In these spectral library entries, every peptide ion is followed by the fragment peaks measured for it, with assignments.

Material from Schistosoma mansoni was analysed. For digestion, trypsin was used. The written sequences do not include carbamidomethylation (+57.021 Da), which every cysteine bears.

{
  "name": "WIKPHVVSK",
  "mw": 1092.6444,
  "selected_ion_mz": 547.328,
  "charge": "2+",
  "x": [84.045,84.081,86.097,87.056,101.071,102.055,104.053,110.071,119.081,129.102,130.086,132.081,136.075,141.066,147.112,149.023,157.097,157.133,159.077,159.092,166.061,170.060,175.119,183.113,187.071,187.087,187.144,197.129,200.142,201.123,205.100,215.139,223.155,226.155,233.095,234.124,234.145,235.119,237.125,239.153,244.165,251.150,255.149,258.144,259.122,260.196,262.085,272.175,276.167,334.189,355.197,433.252,518.265,594.338,601.306,665.375,666.394,671.386,770.455,794.492,821.439,844.456,862.396,981.505],
  "intensity": [0.229,0.673,0.801,0.076,0.208,0.173,0.103,0.515,0.087,1.000,0.262,0.062,0.381,0.063,0.414,0.208,0.641,0.061,0.099,0.325,0.129,0.075,0.268,0.063,0.103,0.078,0.069,0.080,0.109,0.076,0.432,0.132,0.102,0.095,0.153,0.075,0.174,0.312,0.153,0.127,0.309,0.215,0.171,0.065,0.069,0.061,0.067,0.334,0.090,0.129,0.095,0.072,0.081,0.075,0.091,0.081,0.238,0.063,0.068,0.096,0.077,0.067,0.139,0.070],
  "assignment": ["","immonium K-NH3","immonium L/I","","","","","immonium H","","y(1)-H2O","y(1)-NH3","","","","y(1)","","","","","immonium W","","","","","","","","","","","","","","","","","y(2)","","","","","","","","","","","a(2)","y(5)-H2O²⁺","PHV internal","","","","","","","y(6)","","","y(7)","","","",""]
}
Estimated probability: 0.99